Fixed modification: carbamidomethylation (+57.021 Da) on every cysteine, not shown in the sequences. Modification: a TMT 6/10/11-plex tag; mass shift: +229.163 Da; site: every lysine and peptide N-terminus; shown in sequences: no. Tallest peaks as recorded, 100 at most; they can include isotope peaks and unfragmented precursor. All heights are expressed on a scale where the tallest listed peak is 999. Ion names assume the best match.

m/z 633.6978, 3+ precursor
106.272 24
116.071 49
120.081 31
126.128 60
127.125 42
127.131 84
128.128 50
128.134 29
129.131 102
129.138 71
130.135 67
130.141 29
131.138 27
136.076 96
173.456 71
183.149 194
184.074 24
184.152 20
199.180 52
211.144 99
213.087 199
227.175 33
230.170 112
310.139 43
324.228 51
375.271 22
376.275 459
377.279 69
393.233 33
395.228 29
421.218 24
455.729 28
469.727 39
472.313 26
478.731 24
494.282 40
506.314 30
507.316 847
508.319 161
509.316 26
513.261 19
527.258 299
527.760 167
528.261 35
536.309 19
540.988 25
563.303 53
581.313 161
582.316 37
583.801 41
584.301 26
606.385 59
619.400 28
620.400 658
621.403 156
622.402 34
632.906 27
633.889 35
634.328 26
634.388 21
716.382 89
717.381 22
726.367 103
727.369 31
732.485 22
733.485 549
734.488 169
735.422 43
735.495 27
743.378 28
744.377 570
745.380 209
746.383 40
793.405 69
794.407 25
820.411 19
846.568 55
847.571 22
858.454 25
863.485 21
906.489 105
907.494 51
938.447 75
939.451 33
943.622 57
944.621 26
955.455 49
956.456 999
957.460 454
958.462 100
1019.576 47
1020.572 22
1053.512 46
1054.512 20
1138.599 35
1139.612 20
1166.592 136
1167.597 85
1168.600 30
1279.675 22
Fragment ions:
- 126.128: tag reporter
- 127.125: tag reporter
- 127.131: tag reporter
- 128.128: tag reporter
- 128.134: tag reporter
- 129.131: tag reporter
- 129.138: tag reporter
- 130.135: tag reporter
- 130.141: tag reporter
- 131.138: tag reporter
- 136.076: imm(Y)
- 183.149: internal PI-CO
- 184.152: internal PI-CO+i
- 199.180: internal IL-CO
- 211.144: internal PI
- 213.087: internal PD
- 227.175: internal IL
- 230.170: whole tag
- 310.139: internal PDP
- 324.228: internal PIL
- 376.275: y(1)
- 377.279: y(1)+i
- 393.233: b(1)
- 472.313: y(6)²⁺
- 494.282: b(2)
- 507.316: y(2)
- 508.319: y(2)+i
- 536.309: internal PDPIL
- 563.303: b(3)-H2O
- 581.313: b(3)
- 582.316: b(3)+i
- 620.400: y(3)
- 621.403: y(3)+i
- 622.402: y(3)+2i
- 716.382: a(4)
- 717.381: a(4)+i
- 726.367: b(4)-H2O
- 727.369: b(4)-H2O+i
- 733.485: y(4)
- 734.488: y(4)+i
- 735.495: y(4)+2i
- 744.377: b(4)
- 745.380: b(4)+i
- 746.383: b(4)+2i
- 846.568: y(5)
- 847.571: y(5)+i
- 938.447: b(6)-H2O
- 939.451: b(6)-H2O+i
- 943.622: y(6)
- 944.621: y(6)+i
- 956.456: b(6)
- 957.460: b(6)+i
- 958.462: b(6)+2i
- 1053.512: b(7)
- 1054.512: b(7)+i
- 1138.599: a(8)
- 1139.612: a(8)+i
- 1166.592: b(8)
- 1167.597: b(8)+i
- 1168.600: b(8)+2i
- 1279.675: b(9)
Sequences that fit:
#1 YTSYPDPILLMK (0.99)
Formula: C84[13C]8H145N15[15N]2O23S | Calculated mass: 1898.0629 Da | Precursor error: +4.6 ppm | Matched intensity: 82% | Backbone bonds with an ion: 10 of 11 | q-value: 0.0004 | Protein: Tumor necrosis factor ligand superfamily member 10 (TNFSF10, P50591) | Organism: Homo sapiens

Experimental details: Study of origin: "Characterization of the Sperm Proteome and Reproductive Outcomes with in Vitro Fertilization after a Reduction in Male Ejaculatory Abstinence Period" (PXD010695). The sample originates from Homo sapiens. Experimental condition: material: sperm from semen; clinical group: normal. Digestion: trypsin. Fragmentation by HCD; spectra measured on Orbitrap Fusion.